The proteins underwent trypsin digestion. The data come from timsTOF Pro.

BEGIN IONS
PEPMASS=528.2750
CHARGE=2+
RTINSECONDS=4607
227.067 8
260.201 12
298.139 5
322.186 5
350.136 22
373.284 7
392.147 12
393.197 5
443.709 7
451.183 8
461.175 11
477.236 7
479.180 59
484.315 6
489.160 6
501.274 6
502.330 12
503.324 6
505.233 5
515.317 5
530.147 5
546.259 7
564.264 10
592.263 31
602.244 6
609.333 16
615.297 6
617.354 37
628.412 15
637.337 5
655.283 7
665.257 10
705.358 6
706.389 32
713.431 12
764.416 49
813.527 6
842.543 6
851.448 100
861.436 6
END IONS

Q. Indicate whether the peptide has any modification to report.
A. Negative.

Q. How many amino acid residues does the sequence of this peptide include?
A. It has 9 residues.

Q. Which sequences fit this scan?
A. {"GFSFDEILK": 0.99}

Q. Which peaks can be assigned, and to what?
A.
| m/z | ion |
|---|---|
| 260.20 | y2 |
| 350.14 | int SFD |
| 373.28 | y3 |
| 392.15 | int FDE |
| 479.18 | int SFDE |
| 484.32 | y4-H2O |
| 502.33 | y4 |
| 505.23 | int FDEI |
| 617.35 | y5 |
| 665.26 | b6-H2O |
| 764.42 | y6 |
| 851.45 | y7 |